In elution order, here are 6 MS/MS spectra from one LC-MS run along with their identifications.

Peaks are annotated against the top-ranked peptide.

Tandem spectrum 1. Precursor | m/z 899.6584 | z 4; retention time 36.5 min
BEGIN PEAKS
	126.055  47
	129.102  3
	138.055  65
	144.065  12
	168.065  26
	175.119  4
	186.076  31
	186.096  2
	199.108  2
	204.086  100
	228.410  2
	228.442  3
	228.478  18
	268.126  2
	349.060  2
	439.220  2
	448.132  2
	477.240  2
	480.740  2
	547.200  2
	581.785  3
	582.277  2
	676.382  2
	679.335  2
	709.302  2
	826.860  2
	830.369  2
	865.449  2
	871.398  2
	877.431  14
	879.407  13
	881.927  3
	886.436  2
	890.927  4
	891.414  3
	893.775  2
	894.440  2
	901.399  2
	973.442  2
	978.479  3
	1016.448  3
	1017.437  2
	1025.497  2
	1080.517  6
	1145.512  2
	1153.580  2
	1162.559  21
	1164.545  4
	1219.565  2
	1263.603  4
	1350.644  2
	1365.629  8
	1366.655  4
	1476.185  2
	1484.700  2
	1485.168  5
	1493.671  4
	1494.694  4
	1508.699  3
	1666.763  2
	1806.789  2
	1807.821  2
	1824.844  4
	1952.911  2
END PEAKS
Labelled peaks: 175.119 [y1 +R], 477.240 [y4 +SQS], 679.335 [y6 +TT], 877.431 [y8 +PT], 439.220 [y8^2], 978.479 [y9 +T], 1162.559 [y11 +PS], 581.785 [y11^2], 1263.603 [y12 +T], 1350.644 [y13 +S], 1508.699 [y15 +GT], 1666.763 [y17 +GT], 1952.911 [y21], 199.108 [b2 +TP], 480.740 [y9-H2O^2], 1807.821 [y19-NH3], 268.126 [b3-H2O], 1016.448 [b11-H2O], 1806.789 [b21-H2O], 138.055 [HexNAc fragment oxonium], 144.065 [HexNAc fragment oxonium], 168.065 [HexNAc-2H2O oxonium], 186.076 [HexNAc-H2O oxonium], 204.086 [HexNAc oxonium], 1493.671 [Y0^2]
Candidate sequences: {"TPSVSTSESSAGAGTGTGTSTPSTPTTTSQSR + O-linked sugar of composition HexNAc3 (+609.238 Da) (site open)": "fairly confident, 90%"}

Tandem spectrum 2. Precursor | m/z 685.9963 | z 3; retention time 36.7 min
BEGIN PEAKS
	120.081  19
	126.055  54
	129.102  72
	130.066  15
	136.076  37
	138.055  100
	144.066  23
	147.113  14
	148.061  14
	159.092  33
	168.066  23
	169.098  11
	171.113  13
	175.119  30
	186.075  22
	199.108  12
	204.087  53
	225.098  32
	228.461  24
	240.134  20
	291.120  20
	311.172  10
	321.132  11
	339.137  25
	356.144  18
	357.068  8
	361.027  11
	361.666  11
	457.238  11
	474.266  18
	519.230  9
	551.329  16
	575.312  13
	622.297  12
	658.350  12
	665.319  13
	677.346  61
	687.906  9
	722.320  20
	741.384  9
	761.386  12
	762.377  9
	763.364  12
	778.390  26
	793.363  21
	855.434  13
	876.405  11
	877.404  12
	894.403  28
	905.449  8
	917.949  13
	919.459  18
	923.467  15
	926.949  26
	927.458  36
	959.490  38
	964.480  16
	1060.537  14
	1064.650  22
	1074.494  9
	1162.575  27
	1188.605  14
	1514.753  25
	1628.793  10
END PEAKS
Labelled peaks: 175.119 [y1 +R], 474.266 [y4 +PTT], 575.312 [y5 +T], 761.386 [y6 +W], 959.490 [y8 +PT], 1060.537 [y9 +T], 1188.605 [y11 +GA], 1514.753 [y14 +PTQ], 1628.793 [y15 +N], 225.098 [b2 +HS], 339.137 [b3 +N], 722.320 [b7], 361.666 [b7^2], 793.363 [b8 +A], 894.403 [b9 +T], 457.238 [y4-NH3], 321.132 [b3-H2O], 519.230 [b5-H2O], 876.405 [b9-H2O], 1074.494 [b11-H2O], 138.055 [HexNAc fragment oxonium], 144.066 [HexNAc fragment oxonium], 168.066 [HexNAc-2H2O oxonium], 186.075 [HexNAc-H2O oxonium], 204.087 [HexNAc oxonium], 926.949 [Y0^2], 171.113 [internal PT-CO], 199.108 [internal PT], 159.092 [imm W], 877.404 [b9-H2O iso1], 927.458 [Y0^2 iso1]
Candidate sequences: {"HSNPTQGATPTWTPTTR + O-linked sugar of composition HexNAc1 (+203.079 Da) (site open)": "fairly confident, 90%"}

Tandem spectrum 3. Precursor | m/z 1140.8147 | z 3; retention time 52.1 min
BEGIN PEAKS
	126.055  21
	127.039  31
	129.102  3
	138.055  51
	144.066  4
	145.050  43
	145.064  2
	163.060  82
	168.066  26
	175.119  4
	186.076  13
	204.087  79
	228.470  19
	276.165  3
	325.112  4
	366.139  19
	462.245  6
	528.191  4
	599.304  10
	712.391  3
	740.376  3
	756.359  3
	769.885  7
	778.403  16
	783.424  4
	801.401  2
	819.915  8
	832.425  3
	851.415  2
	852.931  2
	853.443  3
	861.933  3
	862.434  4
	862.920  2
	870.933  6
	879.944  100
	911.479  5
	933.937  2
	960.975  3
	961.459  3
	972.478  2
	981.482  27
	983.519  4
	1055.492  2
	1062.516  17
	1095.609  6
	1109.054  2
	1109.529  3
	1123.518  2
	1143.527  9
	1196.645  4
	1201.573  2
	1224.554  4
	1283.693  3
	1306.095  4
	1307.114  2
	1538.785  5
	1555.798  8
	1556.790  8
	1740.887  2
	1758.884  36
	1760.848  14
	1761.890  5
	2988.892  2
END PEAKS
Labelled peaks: 175.119 [y1 +R], 276.165 [y2 +T], 462.245 [y3 +W], 599.304 [y4 +H], 712.391 [y5 +L], 783.424 [y6 +A], 911.479 [y7 +Q], 1095.609 [y9 +LA], 1196.645 [y10 +T], 1283.693 [y11 +S], 756.359 [b8-NH3], 138.055 [HexNAc fragment oxonium], 144.066 [HexNAc fragment oxonium], 168.066 [HexNAc-2H2O oxonium], 186.076 [HexNAc-H2O oxonium], 204.087 [HexNAc oxonium], 366.139 [HexHexNAc oxonium], 528.191 [Hex2HexNAc oxonium], 778.403 [Y0^2], 879.944 [Y1^2], 981.482 [Y2^2], 1062.516 [Y3^2], 1143.527 [Y4^2], 1224.554 [Y5^2], 1555.798 [Y0], 1758.884 [Y1], 1556.790 [Y0 iso1]
Candidate sequences: {"SAN[Glycan:HexNAc2Hex9]STLAQALHWTR": "fairly confident, 90%"}
Modified residues: an N-glycan of composition HexNAc2Hex9 on N3 | Explained intensity: 60% | Organism: Homo sapiens | Residues the ladder does not order: S1-N3, L6-A7

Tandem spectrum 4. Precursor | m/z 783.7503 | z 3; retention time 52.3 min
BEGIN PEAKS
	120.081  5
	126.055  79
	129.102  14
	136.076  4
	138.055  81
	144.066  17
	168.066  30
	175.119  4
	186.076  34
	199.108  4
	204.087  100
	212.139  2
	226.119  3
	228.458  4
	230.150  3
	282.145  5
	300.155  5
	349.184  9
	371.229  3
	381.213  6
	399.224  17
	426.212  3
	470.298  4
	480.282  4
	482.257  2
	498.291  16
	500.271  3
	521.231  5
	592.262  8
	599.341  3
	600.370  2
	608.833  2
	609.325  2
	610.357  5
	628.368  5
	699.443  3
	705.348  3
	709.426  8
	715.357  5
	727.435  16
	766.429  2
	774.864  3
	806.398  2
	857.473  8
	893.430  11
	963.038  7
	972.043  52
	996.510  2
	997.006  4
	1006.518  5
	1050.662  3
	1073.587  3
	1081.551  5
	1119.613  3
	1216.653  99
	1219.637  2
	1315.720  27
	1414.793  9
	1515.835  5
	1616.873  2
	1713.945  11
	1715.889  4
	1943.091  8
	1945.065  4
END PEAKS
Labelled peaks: 175.119 [y1 +R], 349.184 [y3 +SS], 521.231 [y5 +GD], 592.262 [y6 +A], 705.348 [y7 +I], 806.398 [y8 +T], 893.430 [y9 +S], 1006.518 [y10 +I], 1119.613 [y11 +L], 1216.653 [y12 +P], 608.833 [y12^2], 1315.720 [y13 +V], 1414.793 [y14 +V], 1515.835 [y15 +T], 1616.873 [y16 +T], 1713.945 [y17 +P], 857.473 [y17^2], 230.150 [b2 +KT], 628.368 [b6], 727.435 [b7 +V], 1050.662 [b10 +PLI], 212.139 [b2-H2O], 610.357 [b6-H2O], 709.426 [b7-H2O], 600.370 [a6], 699.443 [a7], 138.055 [HexNAc fragment oxonium], 144.066 [HexNAc fragment oxonium], 168.066 [HexNAc-2H2O oxonium], 186.076 [HexNAc-H2O oxonium], 204.087 [HexNAc oxonium], 972.043 [Y0^2], 1073.587 [Y1^2], 1943.091 [Y0], 199.108 [internal TP], 282.145 [internal TPT-H2O], 300.155 [internal TPT], 399.224 [internal PTTV], 498.291 [internal PTTVV]
Candidate sequences: {"KTPTTVVPLISTIAGDSSR, carrying O-linked sugar of composition HexNAc2 (+406.159 Da) at an undetermined site": "fairly confident, 90%"}

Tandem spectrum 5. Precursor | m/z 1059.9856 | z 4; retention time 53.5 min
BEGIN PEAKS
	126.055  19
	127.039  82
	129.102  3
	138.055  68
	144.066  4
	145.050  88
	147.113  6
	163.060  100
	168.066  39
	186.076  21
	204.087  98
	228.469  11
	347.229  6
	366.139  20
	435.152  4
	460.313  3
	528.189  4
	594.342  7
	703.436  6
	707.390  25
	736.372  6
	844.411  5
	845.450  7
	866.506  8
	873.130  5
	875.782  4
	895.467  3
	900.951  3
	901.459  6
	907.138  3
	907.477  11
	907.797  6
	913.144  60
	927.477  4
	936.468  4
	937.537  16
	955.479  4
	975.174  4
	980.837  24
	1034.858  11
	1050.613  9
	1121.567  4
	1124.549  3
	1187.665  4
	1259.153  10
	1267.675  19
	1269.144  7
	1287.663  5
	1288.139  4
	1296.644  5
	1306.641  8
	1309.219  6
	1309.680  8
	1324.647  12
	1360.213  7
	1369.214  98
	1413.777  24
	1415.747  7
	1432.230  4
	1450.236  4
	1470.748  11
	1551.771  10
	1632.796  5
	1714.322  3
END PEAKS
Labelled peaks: 147.113 [y1 +K], 347.229 [y3 +TV], 460.313 [y4 +I], 703.436 [y7 +GSV], 866.506 [y8 +Y], 937.537 [y9 +A], 1050.613 [y10 +L], 1187.665 [y11 +H], 594.342 [y11^2], 1413.777 [y13 +PE], 707.390 [y13^2], 736.372 [b7], 1121.567 [b11], 129.102 [y1-H2O], 936.468 [b18-NH3^2], 138.055 [HexNAc fragment oxonium], 144.066 [HexNAc fragment oxonium], 168.066 [HexNAc-2H2O oxonium], 186.076 [HexNAc-H2O oxonium], 204.087 [HexNAc oxonium], 366.139 [HexHexNAc oxonium], 528.189 [Hex2HexNAc oxonium], 845.450 [Y0^3], 913.144 [Y1^3], 980.837 [Y2^3], 1034.858 [Y3^3], 1267.675 [Y0^2], 1369.214 [Y1^2], 1470.748 [Y2^2], 1551.771 [Y3^2], 1632.796 [Y4^2]
Candidate sequences: {"LSGNNLHN[Glycan:HexNAc2Hex8]ASIPEHLAYGSVITVK": "fairly confident, 90%"}
Modified residues: an N-glycan of composition HexNAc2Hex8 on N8 | Explained intensity: 58% | Organism: Homo sapiens | Residues the ladder does not order: L1-H7, N8-I11, P12-E13, G18-V20, T22-V23

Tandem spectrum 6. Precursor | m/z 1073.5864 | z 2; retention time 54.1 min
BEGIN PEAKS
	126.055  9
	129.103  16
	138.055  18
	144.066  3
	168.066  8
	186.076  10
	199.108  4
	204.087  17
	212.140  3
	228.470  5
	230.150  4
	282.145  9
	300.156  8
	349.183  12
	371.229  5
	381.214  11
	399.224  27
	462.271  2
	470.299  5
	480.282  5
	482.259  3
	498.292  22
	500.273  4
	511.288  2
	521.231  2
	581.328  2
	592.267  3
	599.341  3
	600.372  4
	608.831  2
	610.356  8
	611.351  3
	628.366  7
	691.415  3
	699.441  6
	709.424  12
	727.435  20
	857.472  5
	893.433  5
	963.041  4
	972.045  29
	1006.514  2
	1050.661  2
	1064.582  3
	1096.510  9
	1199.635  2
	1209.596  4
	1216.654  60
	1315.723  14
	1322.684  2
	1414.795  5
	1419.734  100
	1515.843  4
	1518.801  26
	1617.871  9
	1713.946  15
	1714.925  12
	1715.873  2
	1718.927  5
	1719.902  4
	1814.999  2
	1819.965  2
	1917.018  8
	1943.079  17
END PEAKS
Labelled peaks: 349.183 [y3 +SSR], 521.231 [y5 +GD], 592.267 [y6 +A], 893.433 [y9 +STI], 1006.514 [y10 +I], 1216.654 [y12 +PL], 608.831 [y12^2], 1315.723 [y13 +V], 1414.795 [y14 +V], 1515.843 [y15 +T], 1713.946 [y17 +PT], 857.472 [y17^2], 1814.999 [y18 +T], 230.150 [b2 +KT], 628.366 [b6], 727.435 [b7 +V], 1050.661 [b10 +PLI], 1199.635 [y12-NH3], 212.140 [b2-H2O], 511.288 [b5-H2O], 610.356 [b6-H2O], 709.424 [b7-H2O], 600.372 [a6], 699.441 [a7], 138.055 [HexNAc fragment oxonium], 144.066 [HexNAc fragment oxonium], 168.066 [HexNAc-2H2O oxonium], 186.076 [HexNAc-H2O oxonium], 204.087 [HexNAc oxonium], 972.045 [Y0^2], 1943.079 [Y0], 199.108 [internal TP], 282.145 [internal TPT-H2O], 300.156 [internal TPT], 399.224 [internal PTTV], 498.292 [internal PTTVV]
Candidate sequences: {"KTPTTVVPLISTIAGDSSR and O-linked sugar of composition HexNAc1 (+203.079 Da), position not fixed by the fragments": "fairly confident, 90%"}

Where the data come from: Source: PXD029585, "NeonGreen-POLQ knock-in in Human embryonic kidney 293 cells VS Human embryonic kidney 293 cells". Material from Homo sapiens was analysed. Sample conditions: strain: HEK-293T; material: nuclear extract; extract: mNeonGreen-Trap immunoprecipitation. enzyme=trypsin. Acquired on Orbitrap Exploris 480 with HCD.